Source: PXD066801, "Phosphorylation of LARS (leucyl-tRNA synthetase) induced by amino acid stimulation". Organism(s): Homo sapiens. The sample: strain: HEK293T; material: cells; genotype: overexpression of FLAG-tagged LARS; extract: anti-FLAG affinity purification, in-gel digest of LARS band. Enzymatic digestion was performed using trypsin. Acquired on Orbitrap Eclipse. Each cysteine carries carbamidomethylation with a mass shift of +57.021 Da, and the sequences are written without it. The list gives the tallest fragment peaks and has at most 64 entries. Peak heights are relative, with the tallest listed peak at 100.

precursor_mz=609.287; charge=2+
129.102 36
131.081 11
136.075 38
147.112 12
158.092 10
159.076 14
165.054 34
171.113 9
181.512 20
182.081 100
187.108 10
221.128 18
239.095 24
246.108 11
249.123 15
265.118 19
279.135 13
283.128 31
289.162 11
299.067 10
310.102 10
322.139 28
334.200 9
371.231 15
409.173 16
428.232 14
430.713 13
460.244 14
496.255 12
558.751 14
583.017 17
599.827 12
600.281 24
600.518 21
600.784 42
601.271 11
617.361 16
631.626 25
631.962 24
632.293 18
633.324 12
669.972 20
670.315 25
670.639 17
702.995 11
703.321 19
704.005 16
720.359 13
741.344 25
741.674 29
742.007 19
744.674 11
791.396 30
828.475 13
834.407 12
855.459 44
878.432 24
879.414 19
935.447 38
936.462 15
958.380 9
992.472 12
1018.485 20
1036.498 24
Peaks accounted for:
y1 +Y 182.081
y2 +T 283.128
b3 +KIE 371.231
b5 +FD 633.324
b6 +S 720.359
b7 +A 791.396
b8 +S 878.432
b9 +G 935.447
b10 +T 1036.498
y2-18 265.118
y3-18 322.139
y4-18 409.173
y9-18 958.380
b6-17 703.321
b8-18(2+) 430.713
b10-18 1018.485
parent-18(2+) 600.281
parent-17(2+) 600.784
int. SA-28 131.081
int. SA 159.076
int. SAS 246.108
immonium Y 136.075
Matches:
1) KIEFDSASGTY 0.99
Mods: none; Calculated monoisotopic mass: 1216.5612 Da; Matched intensity: 43%; Bond coverage: 7 of 10; Protein: Dolichyl-diphosphooligosaccharide--protein glycosyltransferase subunit 2 (RPN2, P04844); Location: 469-479; Organism: Homo sapiens; Peptide ends: one end was not made by the enzyme; Order taken from the database: K1-E3, F4-D5